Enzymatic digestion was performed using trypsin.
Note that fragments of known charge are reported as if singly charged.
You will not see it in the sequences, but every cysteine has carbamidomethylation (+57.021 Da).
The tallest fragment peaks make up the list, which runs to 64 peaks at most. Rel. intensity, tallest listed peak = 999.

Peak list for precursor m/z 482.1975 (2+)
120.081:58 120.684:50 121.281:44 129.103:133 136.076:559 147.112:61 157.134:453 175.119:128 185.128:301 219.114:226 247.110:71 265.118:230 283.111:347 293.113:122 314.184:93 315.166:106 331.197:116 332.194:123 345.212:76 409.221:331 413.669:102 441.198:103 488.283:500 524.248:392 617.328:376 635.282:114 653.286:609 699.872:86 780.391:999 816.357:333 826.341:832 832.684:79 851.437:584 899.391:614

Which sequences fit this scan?
1) M(ox)YEDFSR (prob. 0.99)

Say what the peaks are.
120.081 [imm F], 136.076 [imm Y], 175.119 [y1], 247.110 [b2-CH4SO], 283.111 [a2], 409.221 [y3], 524.248 [y4], 635.282 [y5-H2O], 653.286 [y5], 816.357 [y6]

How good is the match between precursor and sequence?
Calc. m/z 482.1975, error +0.1 ppm.